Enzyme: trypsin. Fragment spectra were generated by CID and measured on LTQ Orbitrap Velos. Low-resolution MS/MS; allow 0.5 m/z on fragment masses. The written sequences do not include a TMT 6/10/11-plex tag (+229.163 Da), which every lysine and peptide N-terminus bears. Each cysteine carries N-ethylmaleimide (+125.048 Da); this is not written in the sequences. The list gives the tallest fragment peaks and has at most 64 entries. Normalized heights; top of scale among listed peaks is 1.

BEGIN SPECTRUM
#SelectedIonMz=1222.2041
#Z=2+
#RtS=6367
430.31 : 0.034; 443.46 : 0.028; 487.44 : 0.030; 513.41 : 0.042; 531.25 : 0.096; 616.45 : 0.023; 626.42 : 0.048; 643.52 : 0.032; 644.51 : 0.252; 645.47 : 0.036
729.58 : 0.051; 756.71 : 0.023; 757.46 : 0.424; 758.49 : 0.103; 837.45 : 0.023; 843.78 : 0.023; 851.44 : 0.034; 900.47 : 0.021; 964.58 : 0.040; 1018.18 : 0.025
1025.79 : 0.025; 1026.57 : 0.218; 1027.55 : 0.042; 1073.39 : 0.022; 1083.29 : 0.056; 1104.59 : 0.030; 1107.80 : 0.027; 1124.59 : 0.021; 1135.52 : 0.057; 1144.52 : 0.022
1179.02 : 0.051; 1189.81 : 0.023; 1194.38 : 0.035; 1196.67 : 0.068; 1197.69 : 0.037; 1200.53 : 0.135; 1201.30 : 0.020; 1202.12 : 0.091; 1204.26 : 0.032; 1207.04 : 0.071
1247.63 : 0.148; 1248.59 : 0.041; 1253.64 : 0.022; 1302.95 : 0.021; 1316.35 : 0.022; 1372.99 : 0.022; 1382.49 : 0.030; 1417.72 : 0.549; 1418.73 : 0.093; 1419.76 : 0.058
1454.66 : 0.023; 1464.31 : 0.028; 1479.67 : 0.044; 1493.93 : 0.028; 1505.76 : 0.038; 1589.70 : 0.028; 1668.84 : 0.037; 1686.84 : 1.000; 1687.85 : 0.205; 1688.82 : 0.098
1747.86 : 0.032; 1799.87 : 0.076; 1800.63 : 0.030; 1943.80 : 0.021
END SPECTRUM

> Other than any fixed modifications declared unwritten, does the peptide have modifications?
No, there is none to report.

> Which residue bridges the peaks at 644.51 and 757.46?
The step is 112.95; leucine or isoleucine (L/I) has residue mass 113.08 and matches it.

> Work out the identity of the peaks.
851.44 [y6], 964.58 [y7 +I], 1247.63 [y10 +GPE], 1417.72 [y12 +GI], 1589.70 [y14 +GD], 1686.84 [y15 +P], 1799.87 [y16 +I], 900.47 [y16++], 430.31 [b2 +TV], 531.25 [b3 +T], 644.51 [b4 +L], 757.46 [b5 +I], 1026.57 [b8 +PGD], 1196.67 [b10 +GI], 1253.64 [b11 +G], 1479.67 [b13 +PE], 1668.84 [y15-H2O], 513.41 [b3-H2O], 626.42 [b4-H2O], 837.45 [b6-NH3], 616.45 [a4], 729.58 [a5], 645.47 [b4 13C], 758.49 [b5 13C], 1027.55 [b8 13C], 1197.69 [b10 13C], 1248.59 [y10 13C], 1418.73 [y12 13C], 1687.85 [y15 13C]

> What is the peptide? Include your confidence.
TVTLIPGDGIGPEISASVMK
Conf.: very high, 99%
Other candidates: none close

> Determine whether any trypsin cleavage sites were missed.
No, none.

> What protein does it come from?
Isocitrate dehydrogenase [NAD] subunit alpha, mitochondrial (Idh3a, Q9D6R2), residues 33 to 52.